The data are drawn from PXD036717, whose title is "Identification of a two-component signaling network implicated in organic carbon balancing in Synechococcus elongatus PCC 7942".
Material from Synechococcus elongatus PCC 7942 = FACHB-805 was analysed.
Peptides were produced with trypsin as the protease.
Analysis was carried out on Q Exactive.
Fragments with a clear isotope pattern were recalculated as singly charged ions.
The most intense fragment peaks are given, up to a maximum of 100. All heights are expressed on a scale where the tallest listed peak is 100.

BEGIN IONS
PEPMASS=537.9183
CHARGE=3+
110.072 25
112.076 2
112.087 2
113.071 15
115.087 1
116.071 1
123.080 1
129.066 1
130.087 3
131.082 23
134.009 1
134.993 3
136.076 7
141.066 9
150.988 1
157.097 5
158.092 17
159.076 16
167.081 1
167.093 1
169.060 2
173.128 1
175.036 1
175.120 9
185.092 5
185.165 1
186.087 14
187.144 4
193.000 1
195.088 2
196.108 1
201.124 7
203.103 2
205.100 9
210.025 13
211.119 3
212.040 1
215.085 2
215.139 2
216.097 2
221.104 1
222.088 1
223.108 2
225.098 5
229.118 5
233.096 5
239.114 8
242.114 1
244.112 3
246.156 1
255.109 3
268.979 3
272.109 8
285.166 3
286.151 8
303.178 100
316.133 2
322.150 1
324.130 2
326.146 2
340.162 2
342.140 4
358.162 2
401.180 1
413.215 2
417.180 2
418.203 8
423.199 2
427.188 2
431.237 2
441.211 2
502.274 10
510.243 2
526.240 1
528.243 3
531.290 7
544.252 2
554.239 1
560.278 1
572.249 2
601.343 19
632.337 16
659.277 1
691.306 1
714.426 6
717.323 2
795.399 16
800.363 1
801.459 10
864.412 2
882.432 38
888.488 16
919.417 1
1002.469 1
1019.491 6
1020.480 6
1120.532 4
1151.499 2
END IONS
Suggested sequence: GTMTTTHSYTLDQR, 99%
Calculated mass: 1610.7359 Da | Error: -1.7 ppm | Share of listed intensity explained: 66% | Backbone bonds with an ion: 10 of 13 | Precursor neutral mass: 1610.733 Da
What each peak is:
m/z 303.178: y2
m/z 882.432: y7
m/z 110.072: Imm-H
m/z 131.082: a2
m/z 158.092: y1-NH3
m/z 632.337: y5
m/z 795.399: y6
m/z 159.076: b2
m/z 141.066: b2-H2O
m/z 175.120: y1
m/z 205.100: int TM-CO
m/z 272.109: b3-H2O
m/z 239.114: int TH
m/z 286.151: y2-NH3
m/z 418.203: y3
m/z 136.076: Imm-Y
m/z 531.290: y4
m/z 201.124: int LD-CO
m/z 1019.491: y8
m/z 185.092: int TT-H2O
m/z 233.096: int TM
m/z 229.118: int LD
m/z 225.098: int HS
m/z 187.144: int TL-CO
m/z 1120.532: y9
m/z 285.166: y2-H2O
m/z 211.119: int TH-CO
m/z 215.085: int TM-H2O
m/z 203.103: int TT
m/z 510.243: y8^2
m/z 112.087: Imm-R-NH3
m/z 864.412: y7-H2O
m/z 215.139: int TL
m/z 441.211: int TTTH
m/z 340.162: int TTH
m/z 326.146: int THS
m/z 322.150: int TTH-H2O
m/z 1002.469: y8-NH3
m/z 221.104: int TH-H2O
m/z 401.180: y3-NH3